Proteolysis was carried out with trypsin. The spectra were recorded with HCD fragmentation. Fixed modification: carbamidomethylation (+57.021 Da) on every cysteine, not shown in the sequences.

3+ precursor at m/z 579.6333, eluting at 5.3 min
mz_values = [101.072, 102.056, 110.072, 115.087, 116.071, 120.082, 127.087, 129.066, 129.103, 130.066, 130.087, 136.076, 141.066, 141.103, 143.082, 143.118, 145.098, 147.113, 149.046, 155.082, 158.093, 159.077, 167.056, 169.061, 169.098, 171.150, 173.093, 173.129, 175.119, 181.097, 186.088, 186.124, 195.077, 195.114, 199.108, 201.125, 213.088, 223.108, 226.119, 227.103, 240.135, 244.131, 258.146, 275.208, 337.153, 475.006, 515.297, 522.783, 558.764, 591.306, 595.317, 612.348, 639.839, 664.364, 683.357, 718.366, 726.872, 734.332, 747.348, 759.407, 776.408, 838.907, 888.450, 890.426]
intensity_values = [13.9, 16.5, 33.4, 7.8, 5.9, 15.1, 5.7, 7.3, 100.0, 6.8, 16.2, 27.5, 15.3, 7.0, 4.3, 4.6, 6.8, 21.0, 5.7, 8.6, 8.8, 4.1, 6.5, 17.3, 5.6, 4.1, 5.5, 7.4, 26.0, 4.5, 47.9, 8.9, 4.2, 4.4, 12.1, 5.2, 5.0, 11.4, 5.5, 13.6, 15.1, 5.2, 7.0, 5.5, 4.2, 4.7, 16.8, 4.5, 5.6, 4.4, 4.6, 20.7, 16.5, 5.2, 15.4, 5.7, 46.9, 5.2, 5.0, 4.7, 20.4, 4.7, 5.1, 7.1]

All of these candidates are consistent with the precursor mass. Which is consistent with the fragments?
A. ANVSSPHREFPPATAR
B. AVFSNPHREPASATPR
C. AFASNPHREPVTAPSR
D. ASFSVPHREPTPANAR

Best fit: A
Matches (b and y ions) = 12 for A, 1 for B, 1 for C and 2 for D.

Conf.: confident
Fragment matches: E immonium = 102.056, H immonium = 110.072, F immonium = 120.082, internal-PA-CO = 141.103, internal-AT-CO = 145.098, internal-AT-H2O = 155.082, a2 = 158.093, b2-NH3 = 169.061, internal-PA = 169.098, internal-AT = 173.093, y1 = 175.119, b2 = 186.088, internal-PP = 195.114, internal-ATA-H2O = 226.119, internal-ATA = 244.131, y5 = 515.297, y9(2+) = 522.783, y10(2+) = 591.306, y6-NH3 = 595.317, y6 = 612.348, y11(2+) = 639.839, y12(2+) = 683.357, y13-NH3(2+) = 718.366, y13(2+) = 726.872, y7 = 759.407, y14(2+) = 776.408, y8 = 888.450